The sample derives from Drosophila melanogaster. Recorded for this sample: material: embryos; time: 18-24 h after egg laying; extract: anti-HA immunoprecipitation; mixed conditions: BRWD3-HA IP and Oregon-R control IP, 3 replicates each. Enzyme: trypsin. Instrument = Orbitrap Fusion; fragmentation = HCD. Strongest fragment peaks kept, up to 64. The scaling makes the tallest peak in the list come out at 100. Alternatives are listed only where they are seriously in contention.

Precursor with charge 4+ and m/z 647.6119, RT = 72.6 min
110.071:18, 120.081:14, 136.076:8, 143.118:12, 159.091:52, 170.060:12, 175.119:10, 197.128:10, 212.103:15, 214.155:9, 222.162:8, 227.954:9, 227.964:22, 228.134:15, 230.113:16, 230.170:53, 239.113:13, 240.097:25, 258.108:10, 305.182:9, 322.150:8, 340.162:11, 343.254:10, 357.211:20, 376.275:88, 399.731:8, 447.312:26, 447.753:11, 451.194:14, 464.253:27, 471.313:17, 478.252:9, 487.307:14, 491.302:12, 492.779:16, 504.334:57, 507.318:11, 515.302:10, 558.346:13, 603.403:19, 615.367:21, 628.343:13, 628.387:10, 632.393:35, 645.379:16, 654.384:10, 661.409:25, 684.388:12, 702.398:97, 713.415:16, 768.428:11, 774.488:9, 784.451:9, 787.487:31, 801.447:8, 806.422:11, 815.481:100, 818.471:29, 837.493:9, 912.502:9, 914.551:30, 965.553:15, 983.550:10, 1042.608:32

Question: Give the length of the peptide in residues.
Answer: 18 residues long.

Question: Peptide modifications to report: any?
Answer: Yes. Mods: a TMT 6/10/11-plex tag on the N-terminus and a TMT 6/10/11-plex tag on K18.

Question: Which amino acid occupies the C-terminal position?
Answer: Lysine, written K.

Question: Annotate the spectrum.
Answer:
376.275 → y1
504.334 → y2
632.393 → y3
818.471 → y4
343.254 → b1
471.313 → b2
558.346 → b3
645.379 → b4
702.398 → b5
815.481 → b6
914.551 → b7
1042.608 → b8
487.307 → y2-NH3
615.367 → y3-NH3
801.447 → y4-NH3
684.388 → b5-H2O
787.487 → a6
212.103 → int. QT-H2O
228.134 → int. VQ
230.113 → int. QT
240.097 → int. EQ-H2O
258.108 → int. EQ
357.211 → int. SGLV
159.091 → W immonium
230.170 → cleaved tag

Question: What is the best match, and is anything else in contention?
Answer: [TMT6plex]-LQSSGLVQIEQQTQWQQK[TMT6plex]
Match confidence: 99%